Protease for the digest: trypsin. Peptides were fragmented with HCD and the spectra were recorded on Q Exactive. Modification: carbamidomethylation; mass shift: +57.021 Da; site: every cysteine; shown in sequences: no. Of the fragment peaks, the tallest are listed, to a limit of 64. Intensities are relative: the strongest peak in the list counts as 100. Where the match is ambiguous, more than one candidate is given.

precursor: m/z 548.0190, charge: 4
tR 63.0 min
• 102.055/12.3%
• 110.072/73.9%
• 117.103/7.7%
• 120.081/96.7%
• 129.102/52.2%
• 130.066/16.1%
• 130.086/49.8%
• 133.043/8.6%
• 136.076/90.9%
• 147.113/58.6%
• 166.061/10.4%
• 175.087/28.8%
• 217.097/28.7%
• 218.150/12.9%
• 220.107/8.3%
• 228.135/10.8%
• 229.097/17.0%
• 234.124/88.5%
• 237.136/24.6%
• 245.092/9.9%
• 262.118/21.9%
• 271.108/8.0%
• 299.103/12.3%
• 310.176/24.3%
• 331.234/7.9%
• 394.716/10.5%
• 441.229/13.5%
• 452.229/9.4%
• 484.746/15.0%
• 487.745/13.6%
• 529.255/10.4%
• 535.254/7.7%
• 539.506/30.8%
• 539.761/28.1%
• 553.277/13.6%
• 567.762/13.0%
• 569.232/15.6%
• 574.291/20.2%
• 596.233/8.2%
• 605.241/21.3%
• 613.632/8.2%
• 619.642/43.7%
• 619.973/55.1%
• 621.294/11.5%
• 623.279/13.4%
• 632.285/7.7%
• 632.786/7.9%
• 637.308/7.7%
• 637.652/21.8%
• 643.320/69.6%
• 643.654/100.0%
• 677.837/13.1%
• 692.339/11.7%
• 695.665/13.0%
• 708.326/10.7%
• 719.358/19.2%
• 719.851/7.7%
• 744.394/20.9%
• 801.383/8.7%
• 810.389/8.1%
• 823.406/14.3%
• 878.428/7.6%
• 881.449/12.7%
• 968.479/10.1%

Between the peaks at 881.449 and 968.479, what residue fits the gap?
Observed difference: 87.030. Matching residue: serine (S). Residue mass: 87.032.

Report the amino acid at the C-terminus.
It is lysine (K).

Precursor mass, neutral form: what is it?
That works out to 2188.047 Da: (m/z − 1.00728) × 4.

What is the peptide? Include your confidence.
NFASRPYTFHSHGITYYK (99%)

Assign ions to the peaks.
147.113 = y1 +K, 310.176 = y2 +Y, 574.291 = y4 +TY, 744.394 = y6 +GI, 881.449 = y7 +H, 441.229 = y7 2+, 968.479 = y8 +S, 484.746 = y8 2+, 553.277 = y9 2+ +H, 619.642 = y15 3+, 643.320 = y16 3+ +A, 692.339 = y17 3+ +F, 262.118 = b2 +NF, 129.102 = y1-H2O, 130.086 = y1-NH3, 245.092 = b2-NH3, 234.124 = a2, 110.072 = imm(H), 120.081 = imm(F), 136.076 = imm(Y), 619.973 = y15 3+ 13C, 643.654 = y16 3+ 13C

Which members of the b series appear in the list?
b2.

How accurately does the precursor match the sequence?
The mass error is -1.0 ppm, as the calculated m/z is 548.0195.